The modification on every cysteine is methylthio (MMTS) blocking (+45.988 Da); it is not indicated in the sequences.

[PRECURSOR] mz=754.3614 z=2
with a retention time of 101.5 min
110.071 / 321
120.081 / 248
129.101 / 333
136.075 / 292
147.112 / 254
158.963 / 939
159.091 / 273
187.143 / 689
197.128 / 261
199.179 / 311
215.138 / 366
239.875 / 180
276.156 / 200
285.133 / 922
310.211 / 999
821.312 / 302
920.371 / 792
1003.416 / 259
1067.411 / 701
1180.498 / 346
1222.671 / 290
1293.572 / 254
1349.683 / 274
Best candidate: ITLLM[Oxidation]VDDAEDEK
Estimated confidence: 0.99
Also possible: n/a
Mods: oxidation on M5; Molecular formula: C63H106N14O26S; Monoisotopic mass: 1506.7123 Da; Matched intensity: 59%; Backbone bonds with an ion: 7 of 12; Protein's organism: Saccharomyces cerevisiae
What each peak is: b3-H2O (310.211), y8 (920.371), y9 (1067.411), a2 (187.143), b2 (215.138), y10 (1180.498), y1-H2O (129.101), y7 (821.312), b2-H2O (197.128), y9-CH4SO (1003.416), y1 (147.112), y11 (1293.572), y2 (276.156)

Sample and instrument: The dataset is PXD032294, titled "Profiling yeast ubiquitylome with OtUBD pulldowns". Sample organism: Saccharomyces cerevisiae. The sample: material: whole cell lysate, affinity pulldown eluate; medium: YPD; time: mid-exponential phase. The digesting enzyme was trypsin. The instrument in this experiment was Q Exactive.